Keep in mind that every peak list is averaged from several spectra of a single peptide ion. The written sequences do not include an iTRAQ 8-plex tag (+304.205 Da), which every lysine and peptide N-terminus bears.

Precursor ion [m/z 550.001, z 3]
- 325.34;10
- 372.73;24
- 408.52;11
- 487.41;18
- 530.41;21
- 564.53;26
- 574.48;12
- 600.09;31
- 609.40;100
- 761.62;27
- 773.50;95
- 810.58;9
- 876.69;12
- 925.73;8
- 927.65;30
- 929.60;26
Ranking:
1) EAGPLPGLGTK (0.60)
2) something else (0.40)
Identified fragments: 609.40 is y3, 876.69 is y6

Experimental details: Sample from Arabidopsis thaliana. The fragmentation method was CID. Low-resolution MS/MS; allow 0.5 m/z on fragment masses.